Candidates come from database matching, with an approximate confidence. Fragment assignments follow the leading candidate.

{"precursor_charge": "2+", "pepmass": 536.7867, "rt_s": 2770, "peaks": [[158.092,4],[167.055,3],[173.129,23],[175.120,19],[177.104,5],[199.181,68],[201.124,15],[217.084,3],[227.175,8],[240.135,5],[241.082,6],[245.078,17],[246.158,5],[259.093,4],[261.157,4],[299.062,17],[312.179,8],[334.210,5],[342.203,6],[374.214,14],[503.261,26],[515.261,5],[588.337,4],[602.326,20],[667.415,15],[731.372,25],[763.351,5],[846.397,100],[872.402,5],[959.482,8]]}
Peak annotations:
175.120 y1
246.158 y2
374.214 y4
503.261 y5
602.326 y6
731.372 y7
846.397 y8
959.482 y9
227.175 b2
342.203 b3
158.092 y1-NH3
199.181 a2
217.084 internal-DE-CO
245.078 internal-DE
Ranking: {"LIDEVEAGAR": "firm"}
Monoisotopic mass: 1071.5560 Da; Precursor error: +2.6 ppm; Matched intensity: 71%; Bond coverage: 8 of 9; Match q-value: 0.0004; Protein: AB hydrolase-1 domain-containing protein (THAPS_263321, B5YNZ7); Position in protein: 242-251; Order not shown by the fragments: A7-G8

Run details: The peptides result from digestion with trypsin. Instrument used: Q Exactive.